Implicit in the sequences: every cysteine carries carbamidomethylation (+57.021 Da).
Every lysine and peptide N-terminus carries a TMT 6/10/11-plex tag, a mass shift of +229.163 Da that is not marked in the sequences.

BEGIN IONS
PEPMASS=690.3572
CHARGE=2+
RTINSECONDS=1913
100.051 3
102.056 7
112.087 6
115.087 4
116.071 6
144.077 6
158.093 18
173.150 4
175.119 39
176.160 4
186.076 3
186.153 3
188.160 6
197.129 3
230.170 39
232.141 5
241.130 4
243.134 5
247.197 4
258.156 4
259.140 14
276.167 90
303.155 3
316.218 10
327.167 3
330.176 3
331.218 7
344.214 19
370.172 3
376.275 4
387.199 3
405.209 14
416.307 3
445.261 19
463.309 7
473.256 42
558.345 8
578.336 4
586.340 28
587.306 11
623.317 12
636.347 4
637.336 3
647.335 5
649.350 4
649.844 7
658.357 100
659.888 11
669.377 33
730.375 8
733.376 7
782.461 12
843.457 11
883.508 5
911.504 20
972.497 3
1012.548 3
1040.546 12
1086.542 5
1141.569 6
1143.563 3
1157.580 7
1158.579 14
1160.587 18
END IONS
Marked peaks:
mz,ion
175.119,y1
276.167,y2
405.209,y3
647.335,y5
344.214,b1
473.256,b2
586.340,b3
733.376,b4
158.093,y1-NH3
258.156,y2-H2O
259.140,y2-NH3
387.199,y3-H2O
730.375,y6-CH4SO
843.457,y7-CH4SO
972.497,y8-CH4SO
669.377,b4-CH4SO
782.461,b5-CH4SO
911.504,b6-CH4SO
1040.546,b7-CH4SO
1086.542,b7-H2O
316.218,a1
445.261,a2
558.345,a3
658.357,precursor-CH4SO++
243.134,EL internal
102.056,E immonium
112.087,R-NH3 immonium
230.170,intact tag
Rank 1: NELM[Oxidation]LEETR
Conf.: almost certain
Modifications: oxidation on M4 | Elemental formula: C54[13C]4H99N14[15N]O21S | Explained intensity: 74% | Backbone bonds with an ion: 7 of 8 | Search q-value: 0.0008 | From protein: DDB1- and CUL4-associated factor 6 (Dcaf6, Q9DC22) | Measured neutral mass: 1378.700 Da | Residues whose order the peaks leave open: L5-E6

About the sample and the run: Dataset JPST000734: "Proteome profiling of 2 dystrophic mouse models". Species: Mus musculus. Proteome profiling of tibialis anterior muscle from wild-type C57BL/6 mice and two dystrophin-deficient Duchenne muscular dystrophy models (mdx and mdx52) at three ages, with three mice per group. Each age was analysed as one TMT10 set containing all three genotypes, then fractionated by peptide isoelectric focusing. The digesting enzyme was trypsin. Acquisition details: instrument Q Exactive, fragmentation HCD.